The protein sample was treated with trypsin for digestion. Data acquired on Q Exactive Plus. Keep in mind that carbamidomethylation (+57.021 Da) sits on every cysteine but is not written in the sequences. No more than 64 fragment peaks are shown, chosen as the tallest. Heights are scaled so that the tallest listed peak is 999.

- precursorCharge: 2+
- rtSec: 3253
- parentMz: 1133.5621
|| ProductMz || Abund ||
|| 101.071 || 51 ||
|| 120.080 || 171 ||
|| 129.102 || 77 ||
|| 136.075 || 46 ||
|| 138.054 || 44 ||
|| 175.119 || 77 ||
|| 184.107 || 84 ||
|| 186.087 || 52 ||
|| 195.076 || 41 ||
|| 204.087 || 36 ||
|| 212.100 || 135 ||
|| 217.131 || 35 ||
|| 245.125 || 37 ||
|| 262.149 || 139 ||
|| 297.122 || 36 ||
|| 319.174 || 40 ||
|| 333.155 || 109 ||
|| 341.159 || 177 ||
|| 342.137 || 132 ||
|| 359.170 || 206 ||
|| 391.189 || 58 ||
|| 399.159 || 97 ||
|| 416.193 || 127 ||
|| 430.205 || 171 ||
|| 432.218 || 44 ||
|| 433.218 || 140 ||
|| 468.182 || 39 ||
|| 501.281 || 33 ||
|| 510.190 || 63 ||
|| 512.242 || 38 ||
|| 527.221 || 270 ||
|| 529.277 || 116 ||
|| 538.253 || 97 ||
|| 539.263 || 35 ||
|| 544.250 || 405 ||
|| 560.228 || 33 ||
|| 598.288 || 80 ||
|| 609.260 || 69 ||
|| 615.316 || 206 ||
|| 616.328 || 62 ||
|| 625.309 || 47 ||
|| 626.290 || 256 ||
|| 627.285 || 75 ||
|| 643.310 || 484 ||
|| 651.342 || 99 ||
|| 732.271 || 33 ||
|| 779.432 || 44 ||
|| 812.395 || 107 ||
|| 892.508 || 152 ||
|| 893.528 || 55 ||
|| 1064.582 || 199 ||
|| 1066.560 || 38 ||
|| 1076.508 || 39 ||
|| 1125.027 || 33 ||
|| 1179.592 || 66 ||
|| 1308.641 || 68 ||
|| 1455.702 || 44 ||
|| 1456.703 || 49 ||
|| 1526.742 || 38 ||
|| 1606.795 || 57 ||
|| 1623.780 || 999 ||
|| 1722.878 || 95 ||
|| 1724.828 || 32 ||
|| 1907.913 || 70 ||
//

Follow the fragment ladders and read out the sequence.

A precursor at m/z 1133.5621 with charge 2+ means a neutral mass of 2265.110 Da.

y series (read from the C-terminus; start 19.018, water plus a proton):
y1 175.119: +156.101 = R
y2 262.149: +87.030 = S
y3 391.189: +129.040 = E
y4 538.253: +147.064 = F
y5 651.342: +113.089 = L/I
y6 779.432: +128.090 = K
y7 892.508: +113.076 = L/I
y(n) 1179.592: +287.084 = residues not identified by this step
y(n) 1308.641: +129.049 = E
y(n) 1455.702: +147.061 = F
y(n) 1526.742: +71.040 = A
y(n) 1623.780: +97.038 = P
y(n) 1907.913: +284.133 = tentatively F + H, order unknown
Taking the last y ion from MH+ leaves 358.20 = residues not identified by this step

b ions in order from the N-terminus, measured from a proton (1.007):
b2 212.100: +211.093 = tentatively N + P, order unknown
b3 359.170: +147.070 = F
b4 416.193: +57.023 = G
b5 544.250: +128.057 = Q
b6 643.310: +99.060 = V

What the steps support is [211.093 Da]FGQVPAFE[287.084 Da]LKLFESR; they leave the rest open. L is written for L/I.

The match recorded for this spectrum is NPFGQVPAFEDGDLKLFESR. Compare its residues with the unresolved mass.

211.093 Da is NP, whose residues add up to 211.096.
287.084 Da is DGD, whose residues add up to 287.075.
Total: 2265.107 Da calculated, 2265.110 Da from the precursor.

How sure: very strong
Peaks accounted for:
- 175.119: y(1) +R
- 262.149: y(2) +S
- 391.189: y(3) +E
- 538.253: y(4) +F
- 651.342: y(5) +L
- 779.432: y(6) +K
- 892.508: y(7) +L
- 1064.582: y(9) +GD
- 1179.592: y(10) +D
- 1308.641: y(11) +E
- 1455.702: y(12) +F
- 1526.742: y(13) +A
- 1623.780: y(14) +P
- 812.395: y(14)^2+
- 1722.878: y(15) +V
- 1907.913: y(17) +GQ
- 212.100: b(2) +NP
- 359.170: b(3) +F
- 416.193: b(4) +G
- 544.250: b(5) +Q
- 643.310: b(6) +V
- 245.125: y(2)-NH3
- 1606.795: y(14)-NH3
- 195.076: b(2)-NH3
- 341.159: b(3)-H2O
- 342.137: b(3)-NH3
- 399.159: b(4)-NH3
- 527.221: b(5)-NH3
- 625.309: b(6)-H2O
- 626.290: b(6)-NH3
- 184.107: a(2)
- 1125.027: precursor-NH3^2+
- 186.087: GQ internal
- 333.155: FGQ internal
- 430.205: PFGQ internal
- 432.218: FGQV internal
- 560.228: PAFED internal
- 101.071: immonium Q
- 120.080: immonium F
- 1456.703: y(12) isotope